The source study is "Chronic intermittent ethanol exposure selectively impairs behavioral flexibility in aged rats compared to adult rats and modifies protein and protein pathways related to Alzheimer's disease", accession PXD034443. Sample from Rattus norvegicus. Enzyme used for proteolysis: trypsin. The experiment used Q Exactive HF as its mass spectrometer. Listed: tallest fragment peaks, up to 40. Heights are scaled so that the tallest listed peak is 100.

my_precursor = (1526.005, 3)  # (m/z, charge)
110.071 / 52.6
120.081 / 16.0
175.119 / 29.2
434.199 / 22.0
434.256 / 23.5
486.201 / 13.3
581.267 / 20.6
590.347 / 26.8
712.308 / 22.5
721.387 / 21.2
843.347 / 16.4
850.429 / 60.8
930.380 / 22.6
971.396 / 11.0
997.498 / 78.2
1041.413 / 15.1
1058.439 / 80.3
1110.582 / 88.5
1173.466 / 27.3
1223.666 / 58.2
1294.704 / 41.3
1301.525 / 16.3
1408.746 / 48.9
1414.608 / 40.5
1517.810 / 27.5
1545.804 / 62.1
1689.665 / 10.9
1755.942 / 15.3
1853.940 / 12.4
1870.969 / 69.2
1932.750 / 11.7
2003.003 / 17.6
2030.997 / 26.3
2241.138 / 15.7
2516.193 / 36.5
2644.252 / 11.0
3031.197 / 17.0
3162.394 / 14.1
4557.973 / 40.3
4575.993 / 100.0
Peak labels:
110.071	Imm-H
120.081	Imm-F
175.119	y_1
434.199	y_4
434.256	b_1
486.201	PLDC(cam) internal
581.267	y_5
590.347	b_3
712.308	y_6
721.387	b_4
843.347	y_7
850.429	b_5
930.380	y_8
997.498	b_6
1041.413	y_9-NH3
1058.439	y_9
1110.582	b_7
1173.466	y_10
1223.666	b_8
1294.704	b_9
1301.525	y_11
1408.746	b_10
1414.608	y_12
1517.810	a_11
1545.804	b_11
1689.665	y_14
1755.942	b_13
1853.940	b_14-NH3
1870.969	b_14
1932.750	y_17
2003.003	a_15
2030.997	b_15
2241.138	b_17
2516.193	b_19
2644.252	b_20
3031.197	y_26
3162.394	b_25
4575.993	prec
Interpretation: (tmtpro)-EGVMEFLLANHPLDC(cam)PIC(cam)DQGGEC(cam)DLQDQSMMFGSDR (0.99)
Mods: a TMTpro tag on the N-terminus, carbamidomethylation on C15, carbamidomethylation on C18 and carbamidomethylation on C24; Formula: C184[13C]7H296N50[15N]2O66S6; Calculated mass: 4574.9904 Da; Intensity explained: 96%; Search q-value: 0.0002